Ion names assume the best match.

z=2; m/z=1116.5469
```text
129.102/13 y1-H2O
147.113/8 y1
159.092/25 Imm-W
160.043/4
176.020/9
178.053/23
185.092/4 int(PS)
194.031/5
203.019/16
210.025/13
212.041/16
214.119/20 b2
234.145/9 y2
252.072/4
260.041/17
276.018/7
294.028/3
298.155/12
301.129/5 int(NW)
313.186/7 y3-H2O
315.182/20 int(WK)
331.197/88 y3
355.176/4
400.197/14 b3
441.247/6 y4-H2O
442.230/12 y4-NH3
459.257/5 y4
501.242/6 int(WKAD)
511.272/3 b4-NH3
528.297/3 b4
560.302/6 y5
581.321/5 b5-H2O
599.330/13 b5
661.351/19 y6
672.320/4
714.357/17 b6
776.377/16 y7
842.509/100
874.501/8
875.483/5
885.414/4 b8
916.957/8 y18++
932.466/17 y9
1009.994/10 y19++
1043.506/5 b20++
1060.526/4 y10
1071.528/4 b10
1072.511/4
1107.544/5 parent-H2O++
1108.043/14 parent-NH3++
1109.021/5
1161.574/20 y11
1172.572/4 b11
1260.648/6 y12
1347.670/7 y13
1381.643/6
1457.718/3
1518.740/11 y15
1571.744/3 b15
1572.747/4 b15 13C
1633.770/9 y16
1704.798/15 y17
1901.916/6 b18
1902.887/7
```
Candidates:
#1 VNWKADGNSVTQGVDTTQPSK: 0.99
Monoisotopic mass: 2231.0818 Da; Mass error: -1.2 ppm; Matched intensity: 63%; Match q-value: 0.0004; Precursor neutral mass: 2231.079 Da; Residues whose order the peaks leave open: V1-N2, G7-N8, G13-V14

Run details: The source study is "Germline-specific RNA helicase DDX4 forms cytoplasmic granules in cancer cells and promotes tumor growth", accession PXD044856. Sample origin: Homo sapiens. The study examines the germline-specific RNA helicase DDX4, which forms cytoplasmic ribonucleoprotein granules in tumors, and identifies its interacting proteins. DDX4 was immunoprecipitated in duplicate and compared with a control IgG immunoprecipitation, followed by LC-MS/MS. Sample details: treatment: control IgG immunoprecipitation; extract: immunoprecipitate. The digest was prepared with trypsin. MS instrument: LTQ Orbitrap Elite | fragmentation: HCD.